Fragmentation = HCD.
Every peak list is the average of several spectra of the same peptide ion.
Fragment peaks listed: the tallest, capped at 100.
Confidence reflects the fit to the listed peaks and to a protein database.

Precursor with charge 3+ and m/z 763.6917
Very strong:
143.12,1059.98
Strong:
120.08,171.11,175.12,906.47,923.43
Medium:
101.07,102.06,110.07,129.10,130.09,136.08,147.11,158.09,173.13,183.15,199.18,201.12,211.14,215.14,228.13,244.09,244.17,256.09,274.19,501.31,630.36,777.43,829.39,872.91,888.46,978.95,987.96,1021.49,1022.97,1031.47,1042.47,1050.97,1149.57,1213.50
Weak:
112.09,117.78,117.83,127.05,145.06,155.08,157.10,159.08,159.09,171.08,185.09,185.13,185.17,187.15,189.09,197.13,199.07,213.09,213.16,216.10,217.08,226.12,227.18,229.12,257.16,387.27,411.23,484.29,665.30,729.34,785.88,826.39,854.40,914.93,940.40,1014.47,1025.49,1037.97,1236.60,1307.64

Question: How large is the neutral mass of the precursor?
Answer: Applying (m/z − 1.00728) × 3 yields 2288.053 Da.

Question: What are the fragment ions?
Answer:
101.07 immonium Q
102.06 immonium E
112.09 immonium R-NH3
120.08 immonium F
127.05 int. GS-H2O
129.10 int. VG-CO
143.12 a2
145.06 int. GS
157.10 int. VG
158.09 y1-NH3
159.08 int. AS
171.08 int. TS-H2O
171.11 b2
173.13 int. SL-CO
175.12 y1
185.17 int. LV-CO
189.09 int. TS
199.07 int. SE-H2O
201.12 int. SL
213.16 int. LV
216.10 int. SQ
217.08 int. SE
228.13 b3
244.09 int. EN
257.16 y2-NH3
274.19 y2
387.27 y3
484.29 y4-NH3
501.31 y4
630.36 y5
665.30 y11++
729.34 y12++
777.43 y6
785.88 y13++
829.39 y14++
872.91 y15++
888.46 y7-H2O
906.47 y7
923.43 y16++
978.95 y17-H2O++
987.96 y17++
1014.47 b11-NH3
1022.97 y18-NH3++
1050.97 y19-H2O++
1059.98 y19++

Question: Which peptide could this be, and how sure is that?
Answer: {"AVGSETSSLQASQDEFENLVR + a sodium ion in place of a proton (+21.982 Da) (site open)": "almost certain"}

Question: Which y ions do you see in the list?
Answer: y1, y2, y3, y4, y5, y6, y7, y11, y12, y13, y14, y15, y16, y17 and y19.